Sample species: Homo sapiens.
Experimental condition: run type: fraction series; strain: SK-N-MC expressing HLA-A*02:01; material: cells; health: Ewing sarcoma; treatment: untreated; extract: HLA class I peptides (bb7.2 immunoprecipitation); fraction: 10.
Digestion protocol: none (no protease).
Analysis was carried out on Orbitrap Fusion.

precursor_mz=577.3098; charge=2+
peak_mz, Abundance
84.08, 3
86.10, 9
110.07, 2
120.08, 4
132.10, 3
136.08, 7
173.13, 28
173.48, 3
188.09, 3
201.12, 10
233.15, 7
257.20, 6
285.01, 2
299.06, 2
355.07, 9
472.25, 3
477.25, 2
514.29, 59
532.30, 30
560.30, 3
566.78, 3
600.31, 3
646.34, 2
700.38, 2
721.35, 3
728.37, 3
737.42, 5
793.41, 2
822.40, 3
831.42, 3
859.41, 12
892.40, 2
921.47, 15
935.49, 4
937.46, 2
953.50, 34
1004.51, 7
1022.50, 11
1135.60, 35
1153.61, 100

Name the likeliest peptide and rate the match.
SLSEKTFQTL - secure, 99%

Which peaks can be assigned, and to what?
imm(K-NH3) = 84.08; imm(L/I) = 86.10; imm(F) = 120.08; y1+ = 132.10; a2+ = 173.13; b2+ = 201.12; y2+ = 233.15; y8++ = 477.25; b6+ = 646.34; y6+ = 737.42; b7+ = 793.41; b8+ = 921.47; y8-H2O+ = 935.49; y8+ = 953.50; b9-H2O+ = 1004.51; precursor+ = 1153.61

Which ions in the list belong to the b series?
b2, b6, b7 and b8.

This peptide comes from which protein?
Telomere-associated protein RIF1 (RIF1, Q5UIP0), residues 1707 to 1716.